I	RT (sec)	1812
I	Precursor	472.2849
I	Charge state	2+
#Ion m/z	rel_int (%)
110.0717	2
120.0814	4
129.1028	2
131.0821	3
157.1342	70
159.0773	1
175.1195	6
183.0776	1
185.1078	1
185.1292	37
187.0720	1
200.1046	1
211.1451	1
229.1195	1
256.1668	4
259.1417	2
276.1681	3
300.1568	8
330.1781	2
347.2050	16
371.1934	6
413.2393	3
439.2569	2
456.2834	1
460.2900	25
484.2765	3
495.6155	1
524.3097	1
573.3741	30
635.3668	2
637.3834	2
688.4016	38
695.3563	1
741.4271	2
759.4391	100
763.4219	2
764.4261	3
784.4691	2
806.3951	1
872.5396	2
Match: ALADLLTAR (95%)
PTMs: none
Calculated monoisotopic mass: 942.5498 Da
Precursor error: +5.7 ppm
Protein match: Peptidase T-like protein (SAMN02745219_02233, A0A1M6I7I3)
Assignments: 157.13: a2+, 159.08: internal AD-CO, 175.12: y1+, 185.13: b2+, 187.07: internal AD, 229.12: internal DL, 256.17: b3+, 300.16: internal LAD, 330.18: y3-NH3+, 347.21: y3+, 371.19: b4+, 413.24: internal LADL, 456.28: a5+, 460.29: y4+, 484.28: b5+, 573.37: y5+, 688.40: y6+, 741.43: y7-H2O+, 759.44: y7+

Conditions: The sample comes from Desulfofundulus sp. TPOSR. Sample conditions: strain: TPOSR (DSM 110707); genome: GCF_011393055.1; material: cells; treatment: lactate (20 mM) as electron donor; time: mid-exponential phase. Enzyme used for proteolysis: trypsin. Run on Orbitrap Exploris 480, fragmented with HCD.